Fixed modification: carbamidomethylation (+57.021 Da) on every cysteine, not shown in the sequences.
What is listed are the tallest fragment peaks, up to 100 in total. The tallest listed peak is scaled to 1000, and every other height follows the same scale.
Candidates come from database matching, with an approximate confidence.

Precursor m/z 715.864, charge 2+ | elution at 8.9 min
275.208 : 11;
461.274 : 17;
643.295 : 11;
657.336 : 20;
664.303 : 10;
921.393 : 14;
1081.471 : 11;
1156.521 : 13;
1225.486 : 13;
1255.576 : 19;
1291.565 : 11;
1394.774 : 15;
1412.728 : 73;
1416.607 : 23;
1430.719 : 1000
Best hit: RDSGIQPTDADKK - good
Calculated monoisotopic mass: 1429.7161 Da
Intensity explained: 84%
Cleavages seen: 3 of 12
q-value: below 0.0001
Species: Flavobacterium johnsoniae
Neutral mass: 1429.713 Da
Labelled peaks: 275.208 -> y2; 461.274 -> y4; 657.336 -> b6; 1156.521 -> b11; 1430.719 -> precursor

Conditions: Organism(s): Flavobacterium johnsoniae. Digestion was done with trypsin. Instrument used: timsTOF Pro.